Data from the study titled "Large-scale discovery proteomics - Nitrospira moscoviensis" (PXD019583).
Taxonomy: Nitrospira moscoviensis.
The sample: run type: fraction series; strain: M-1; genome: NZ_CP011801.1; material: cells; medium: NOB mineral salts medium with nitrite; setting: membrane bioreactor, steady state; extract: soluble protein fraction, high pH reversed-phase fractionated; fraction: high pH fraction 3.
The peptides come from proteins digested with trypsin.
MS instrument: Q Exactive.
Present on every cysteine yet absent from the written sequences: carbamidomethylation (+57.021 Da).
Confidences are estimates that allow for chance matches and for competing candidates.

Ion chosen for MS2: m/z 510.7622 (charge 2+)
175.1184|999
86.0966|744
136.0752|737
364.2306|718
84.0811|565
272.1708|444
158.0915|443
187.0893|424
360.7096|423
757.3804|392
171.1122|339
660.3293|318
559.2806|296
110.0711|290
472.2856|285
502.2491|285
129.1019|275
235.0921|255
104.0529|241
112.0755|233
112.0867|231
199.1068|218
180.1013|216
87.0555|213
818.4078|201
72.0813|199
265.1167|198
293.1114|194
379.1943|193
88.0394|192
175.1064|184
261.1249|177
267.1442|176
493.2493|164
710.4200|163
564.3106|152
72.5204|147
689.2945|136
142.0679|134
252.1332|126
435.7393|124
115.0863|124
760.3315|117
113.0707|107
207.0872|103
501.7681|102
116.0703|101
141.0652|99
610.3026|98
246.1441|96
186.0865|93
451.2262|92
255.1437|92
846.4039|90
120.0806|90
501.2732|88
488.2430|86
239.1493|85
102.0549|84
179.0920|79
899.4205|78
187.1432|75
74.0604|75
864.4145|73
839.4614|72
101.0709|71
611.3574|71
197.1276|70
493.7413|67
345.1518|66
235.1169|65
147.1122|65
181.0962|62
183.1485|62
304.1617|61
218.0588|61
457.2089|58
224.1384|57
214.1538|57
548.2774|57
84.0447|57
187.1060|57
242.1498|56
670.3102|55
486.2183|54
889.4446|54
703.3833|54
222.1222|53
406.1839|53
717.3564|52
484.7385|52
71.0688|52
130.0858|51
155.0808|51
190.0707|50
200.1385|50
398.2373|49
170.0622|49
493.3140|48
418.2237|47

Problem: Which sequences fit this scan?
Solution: NADRLFER (confidence 99%)

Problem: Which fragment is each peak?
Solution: y1 (175.1184) | L/I immonium (86.0966) | a2 (158.0915) | y5(2+) (360.7096) | parent-17(2+) (502.2491) | R-17 immonium (112.0867) | a1 (87.0555) | y6-17 (818.4078) | D immonium (88.0394) | y4 (564.3106) | b2 (186.0865) | y3 (451.2262) | b7 (846.4039) | F immonium (120.0806) | E immonium (102.0549) | y2 (304.1617) | b4 (457.2089) | E-18 immonium (84.0447) | y7-17 (889.4446) | y5-17 (703.3833) | b6 (717.3564) | y6(2+) (418.2237)

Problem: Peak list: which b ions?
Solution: b2, b4, b6 and b7.

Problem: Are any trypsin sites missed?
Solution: Cleavage was missed after R4, for a total of 1.

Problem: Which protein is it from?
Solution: Lipoprotein (NITMOv2_3178, A0A0K2GG27), residues 170 to 177.